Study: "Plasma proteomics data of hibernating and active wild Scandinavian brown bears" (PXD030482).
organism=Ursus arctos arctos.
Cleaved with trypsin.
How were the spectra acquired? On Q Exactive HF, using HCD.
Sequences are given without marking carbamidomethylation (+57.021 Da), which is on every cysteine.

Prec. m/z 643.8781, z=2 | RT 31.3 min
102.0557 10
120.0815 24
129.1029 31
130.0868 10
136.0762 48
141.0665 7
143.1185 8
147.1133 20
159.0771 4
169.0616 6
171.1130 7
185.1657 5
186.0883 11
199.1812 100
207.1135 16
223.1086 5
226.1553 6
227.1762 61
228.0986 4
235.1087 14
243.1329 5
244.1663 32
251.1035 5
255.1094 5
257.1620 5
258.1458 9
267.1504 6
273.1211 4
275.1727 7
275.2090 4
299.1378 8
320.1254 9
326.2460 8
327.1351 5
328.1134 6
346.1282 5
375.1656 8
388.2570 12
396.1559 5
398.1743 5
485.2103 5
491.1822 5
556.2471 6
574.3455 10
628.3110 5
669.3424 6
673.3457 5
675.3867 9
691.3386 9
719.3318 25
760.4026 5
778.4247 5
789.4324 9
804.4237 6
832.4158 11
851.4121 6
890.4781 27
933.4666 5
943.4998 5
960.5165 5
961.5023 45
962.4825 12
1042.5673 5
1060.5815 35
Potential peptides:
  LIVATNTWLQK, very strong, 99%
Modified residues: none | Elemental formula: C60H99N15O16 | Explained intensity: 45% | Backbone bonds with an ion: 8 of 10 | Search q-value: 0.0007 | Precursor neutral mass: 1285.742 Da
Peak assignments: [(129.1029, "y1-18"), (130.0868, "y1-17"), (143.1185, "internal-VA-28"), (147.1133, "y1"), (171.1130, "internal-VA"), (199.1812, "a2"), (227.1762, "b2"), (257.1620, "y2-18"), (258.1458, "y2-17"), (275.1727, "y2"), (326.2460, "b3"), (388.2570, "y3"), (675.3867, "y5"), (789.4324, "y6"), (890.4781, "y7"), (943.4998, "y8-18"), (1042.5673, "y9-18"), (1060.5815, "y9")]